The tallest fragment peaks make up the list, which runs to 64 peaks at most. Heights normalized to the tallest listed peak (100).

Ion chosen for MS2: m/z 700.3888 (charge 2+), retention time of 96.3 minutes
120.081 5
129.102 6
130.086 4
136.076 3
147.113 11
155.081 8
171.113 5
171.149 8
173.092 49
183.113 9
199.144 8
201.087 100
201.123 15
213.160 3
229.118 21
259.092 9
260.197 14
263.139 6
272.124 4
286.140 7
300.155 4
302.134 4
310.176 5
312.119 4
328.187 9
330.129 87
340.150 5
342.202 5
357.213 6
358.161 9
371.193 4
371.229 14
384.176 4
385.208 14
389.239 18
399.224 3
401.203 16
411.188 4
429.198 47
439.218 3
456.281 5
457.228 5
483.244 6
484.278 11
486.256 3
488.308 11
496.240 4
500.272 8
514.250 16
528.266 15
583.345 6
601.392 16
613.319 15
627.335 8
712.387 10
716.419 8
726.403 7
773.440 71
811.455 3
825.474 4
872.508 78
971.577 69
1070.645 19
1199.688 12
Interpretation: AEEVVVGDLVEIK
Certainty: 99%
Modified residues: none; Molecular formula: C62H106N14O22; Monoisotopic mass: 1398.7606 Da; Precursor error: +1.7 ppm; Bonds covered: 11 of 12; Taxon: Bos taurus; Peptide ends: one end was not made by the enzyme
Peak assignments: y1-H2O = 129.102, y1-NH3 = 130.086, y1 = 147.113, int(VV-CO) = 171.149, a2 = 173.092, int(VV) = 199.144, b2 = 201.087, int(EV-CO) = 201.123, int(LV) = 213.160, int(EV) = 229.118, int(EE) = 259.092, y2 = 260.197, int(VGD) = 272.124, int(GDL) = 286.140, a3 = 302.134, int(EVV-H2O) = 310.176, b3-H2O = 312.119, int(EVV) = 328.187, b3 = 330.129, int(EEV-H2O) = 340.150, int(LVE) = 342.202, int(EEV) = 358.161, int(VVGD) = 371.193, y3-H2O = 371.229, int(VGDL) = 385.208, y3 = 389.239, a4 = 401.203, b4-H2O = 411.188, b4 = 429.198, int(EEVV) = 457.228, y4 = 488.308, a5 = 500.272, b5 = 528.266, y5 = 601.392, b6 = 627.335, y6 = 716.419, y7 = 773.440, y8 = 872.508, y9 = 971.577, y10 = 1070.645, y11 = 1199.688

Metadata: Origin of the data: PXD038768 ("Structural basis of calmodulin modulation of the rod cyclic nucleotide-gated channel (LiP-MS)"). This sample is of Bos taurus origin. Sample conditions: material: rod outer segment membranes. Peptides were generated by digestion with trypsin. Instrument: Orbitrap Exploris 480; fragmentation: HCD.